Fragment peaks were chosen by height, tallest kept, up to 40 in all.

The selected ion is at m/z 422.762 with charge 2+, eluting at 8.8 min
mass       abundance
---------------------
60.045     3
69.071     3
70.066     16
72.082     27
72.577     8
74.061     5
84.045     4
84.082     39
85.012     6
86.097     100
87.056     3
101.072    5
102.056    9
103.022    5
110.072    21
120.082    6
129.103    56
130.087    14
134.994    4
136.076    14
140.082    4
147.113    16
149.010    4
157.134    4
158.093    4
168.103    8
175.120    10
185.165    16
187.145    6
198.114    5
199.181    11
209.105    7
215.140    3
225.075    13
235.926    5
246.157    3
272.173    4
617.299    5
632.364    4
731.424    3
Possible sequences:
1. IVDKLEK: 60%
2. LVEVKEK: 35%
Precursor neutral mass: 843.509 Da
Peak assignments, taking the likeliest candidate:
- y1, 147.113
- y5, 632.364
- y6, 731.424
- y1-H2O, 129.103
- y1-NH3, 130.087
- a2, 185.165
- Imm-V, 72.082
- Imm-E-H2O, 84.045
- Imm-K-NH3, 84.082
- Imm-L/I, 86.097
- Imm-E, 102.056

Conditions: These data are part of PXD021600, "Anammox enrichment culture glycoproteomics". Organisms in this study: Candidatus Kuenenia stuttgartensis and Candidatus Brocadia sapporoensis. The sample: material: enrichment culture biomass. Digestion was done with trypsin. MS2 spectra: HCD, acquired on Q Exactive.